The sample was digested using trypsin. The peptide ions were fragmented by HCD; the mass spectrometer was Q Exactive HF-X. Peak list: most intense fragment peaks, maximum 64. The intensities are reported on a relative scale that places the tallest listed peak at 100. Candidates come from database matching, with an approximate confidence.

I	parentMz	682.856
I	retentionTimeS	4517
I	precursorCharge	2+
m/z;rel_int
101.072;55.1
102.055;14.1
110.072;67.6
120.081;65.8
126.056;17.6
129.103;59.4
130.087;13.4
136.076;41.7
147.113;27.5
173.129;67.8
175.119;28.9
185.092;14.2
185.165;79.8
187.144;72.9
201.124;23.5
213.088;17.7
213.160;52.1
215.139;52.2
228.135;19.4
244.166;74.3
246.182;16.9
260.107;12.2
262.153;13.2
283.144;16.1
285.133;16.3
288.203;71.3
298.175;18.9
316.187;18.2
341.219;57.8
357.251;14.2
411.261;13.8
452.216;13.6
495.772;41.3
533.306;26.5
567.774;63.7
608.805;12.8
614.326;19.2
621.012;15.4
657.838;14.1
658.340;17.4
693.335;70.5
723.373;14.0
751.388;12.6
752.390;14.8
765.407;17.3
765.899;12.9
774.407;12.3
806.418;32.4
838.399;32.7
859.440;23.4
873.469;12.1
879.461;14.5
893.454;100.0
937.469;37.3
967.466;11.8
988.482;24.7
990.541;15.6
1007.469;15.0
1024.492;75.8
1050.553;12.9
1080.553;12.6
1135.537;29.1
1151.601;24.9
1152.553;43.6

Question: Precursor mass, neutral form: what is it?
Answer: The value is 1363.697 Da, the product of (m/z − 1.00728) and 2.

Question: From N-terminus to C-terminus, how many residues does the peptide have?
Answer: It has 12 residues.

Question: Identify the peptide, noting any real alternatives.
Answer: LVQMSIC(+57.02)SSLAR
ID confidence: almost certain

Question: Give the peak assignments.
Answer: y1 (175.119), y5 (533.306), y6 (693.335), y7 (806.418), y8 (893.454), y9 (1024.492), y10 (1152.553), b2 (213.160), b3 (341.219), y9-NH3 (1007.469), y10-H2O(2+) (567.774), a2 (185.165), imm Q (101.072)
Likely co-fragmented peptide: TLTIVDTGIGM(+15.99)TK, 2+, precursor 683.37. Ions: y1 (147.113), b2 (215.139), b3 (316.187), y4 (452.216), y7 (723.373), y8 (838.399), y9 (937.469), y10 (1050.553), y11 (1151.601)